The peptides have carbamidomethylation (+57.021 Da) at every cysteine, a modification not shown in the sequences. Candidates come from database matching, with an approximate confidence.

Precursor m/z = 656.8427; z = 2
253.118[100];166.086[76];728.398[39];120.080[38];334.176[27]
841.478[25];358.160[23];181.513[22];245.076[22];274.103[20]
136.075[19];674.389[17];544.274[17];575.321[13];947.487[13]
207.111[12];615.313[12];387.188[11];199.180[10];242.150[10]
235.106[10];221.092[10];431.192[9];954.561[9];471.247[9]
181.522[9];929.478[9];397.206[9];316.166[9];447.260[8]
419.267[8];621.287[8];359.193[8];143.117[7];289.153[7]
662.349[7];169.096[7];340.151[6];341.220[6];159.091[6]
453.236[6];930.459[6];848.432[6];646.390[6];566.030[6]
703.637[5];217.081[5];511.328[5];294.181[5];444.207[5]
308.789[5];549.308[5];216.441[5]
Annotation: y1 +F 166.086, y2 +S 253.118, b2 +YG 221.092, b3 +L 334.176, b4 +L 447.260, b5 +Q 575.321, b6 +V 674.389, b9 +SEG 947.487, y2-H2O 235.106, y6-H2O 621.287, b3-H2O 316.166, b9-H2O 929.478, b9-NH3 930.459, a4 419.267, a6 646.390, int. SE 217.081, int. LQ 242.150, int. SEG 274.103, int. LQV 341.220, int. SEGL 387.188, int. QVSE 444.207, imm. F 120.080, imm. Y 136.075
Possible peptides:
  YGLLQVSEGLSF | 99%
Modifications: none
Formula: C61H93N13O19
Precursor mass error: -0.2 ppm
Bonds covered: 8 of 11
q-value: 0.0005
Protein match: SCY1-like protein 2 (SCYL2, Q6P3W7)
Species: Homo sapiens
Termini: one end was not made by the enzyme

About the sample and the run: This one is from Homo sapiens. Experimental condition: strain: HEK293T; material: cells; genotype: overexpression of FLAG-tagged LARS; extract: anti-FLAG affinity purification, in-gel digest of LARS band. The protease used was trypsin. The instrument in this experiment was Orbitrap Eclipse.